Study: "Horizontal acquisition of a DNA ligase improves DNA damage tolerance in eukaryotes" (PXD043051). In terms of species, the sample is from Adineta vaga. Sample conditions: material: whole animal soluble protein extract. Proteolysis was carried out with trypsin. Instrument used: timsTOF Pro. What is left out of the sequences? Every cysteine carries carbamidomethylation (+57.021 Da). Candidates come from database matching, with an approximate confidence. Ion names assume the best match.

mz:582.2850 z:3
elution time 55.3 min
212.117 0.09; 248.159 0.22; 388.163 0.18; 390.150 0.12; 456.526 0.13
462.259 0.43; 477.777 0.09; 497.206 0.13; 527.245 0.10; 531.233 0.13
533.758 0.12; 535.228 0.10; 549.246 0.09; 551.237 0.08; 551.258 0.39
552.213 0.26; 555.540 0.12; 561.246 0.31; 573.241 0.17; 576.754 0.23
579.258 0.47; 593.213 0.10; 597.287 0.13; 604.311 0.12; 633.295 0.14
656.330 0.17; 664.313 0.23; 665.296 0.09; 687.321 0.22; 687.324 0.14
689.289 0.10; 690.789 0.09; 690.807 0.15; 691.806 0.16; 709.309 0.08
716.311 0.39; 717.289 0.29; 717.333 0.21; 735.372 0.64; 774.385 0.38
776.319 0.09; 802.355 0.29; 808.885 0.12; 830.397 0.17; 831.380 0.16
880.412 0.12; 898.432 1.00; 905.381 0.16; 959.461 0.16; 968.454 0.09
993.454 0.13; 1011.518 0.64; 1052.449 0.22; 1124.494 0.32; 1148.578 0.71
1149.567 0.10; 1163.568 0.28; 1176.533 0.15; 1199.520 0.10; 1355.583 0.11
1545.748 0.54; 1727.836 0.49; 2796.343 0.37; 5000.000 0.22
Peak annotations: 248.159 y2, 388.163 internal SYH, 462.259 y4, 535.228 internal FSYH, 552.213 internal YCID, 576.754 b9-18^2+, 579.258 b5-18, 633.295 b10-18^2+, 656.330 y10^2+, 690.807 b11-18^2+, 716.311 b6-18, 717.289 b6-17, 735.372 y6, 808.885 y13^2+, 830.397 b7-17, 880.412 y7-18, 898.432 y7, 993.454 b8-17, 1011.518 y8, 1148.578 y9, 1545.748 y12
Possible sequences:
- QAFSYHIYCIDVTK (prob. 99%)
Mods: only the fixed ones | Theoretical neutral mass: 1743.8290 Da | Matched intensity: 49% | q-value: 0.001 | Measured neutral mass: 1743.833 Da | Residues whose order the peaks leave open: F3-S4, C9-I10, D11-V12, T13-K14